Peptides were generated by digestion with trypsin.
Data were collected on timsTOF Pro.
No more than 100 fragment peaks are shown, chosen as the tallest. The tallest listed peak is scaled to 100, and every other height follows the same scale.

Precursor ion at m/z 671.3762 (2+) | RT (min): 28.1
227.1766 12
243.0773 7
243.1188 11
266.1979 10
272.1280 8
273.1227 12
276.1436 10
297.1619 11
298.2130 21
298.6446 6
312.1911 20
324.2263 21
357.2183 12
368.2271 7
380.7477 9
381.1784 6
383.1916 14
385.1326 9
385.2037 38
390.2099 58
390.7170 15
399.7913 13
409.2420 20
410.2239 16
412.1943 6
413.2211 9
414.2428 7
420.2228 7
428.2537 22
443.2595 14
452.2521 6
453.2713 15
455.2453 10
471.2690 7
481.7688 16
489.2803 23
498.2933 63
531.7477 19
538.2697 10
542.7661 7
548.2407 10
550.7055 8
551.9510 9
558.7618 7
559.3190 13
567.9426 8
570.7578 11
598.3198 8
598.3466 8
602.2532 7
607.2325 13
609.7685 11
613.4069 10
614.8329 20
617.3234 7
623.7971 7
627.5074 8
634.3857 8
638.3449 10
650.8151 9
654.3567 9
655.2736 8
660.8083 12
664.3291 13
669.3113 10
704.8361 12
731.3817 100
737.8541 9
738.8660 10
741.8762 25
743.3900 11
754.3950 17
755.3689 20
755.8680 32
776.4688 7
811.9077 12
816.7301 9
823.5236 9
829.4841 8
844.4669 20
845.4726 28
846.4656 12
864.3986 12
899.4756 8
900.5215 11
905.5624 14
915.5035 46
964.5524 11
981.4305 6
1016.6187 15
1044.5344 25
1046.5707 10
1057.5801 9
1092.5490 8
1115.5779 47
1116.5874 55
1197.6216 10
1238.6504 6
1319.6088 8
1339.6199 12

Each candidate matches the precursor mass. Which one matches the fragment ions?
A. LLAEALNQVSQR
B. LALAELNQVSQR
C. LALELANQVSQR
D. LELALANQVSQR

(A)
Matching the b and y ions to the spectrum gives 11 for A, 8 for B, 7 for C and 5 for D.

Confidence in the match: secure
Fragment ions: 227.1766 is b2, 298.2130 is b3, 390.2099 is y3, 409.2420 is b4-H2O, 471.2690 is y4-H2O, 489.2803 is y4, 498.2933 is b5, 614.8329 is y11²⁺, 731.3817 is y6, 844.4669 is y7, 915.5035 is y8, 1044.5344 is y9, 1115.5779 is y10, 1116.5874 is y10 iso1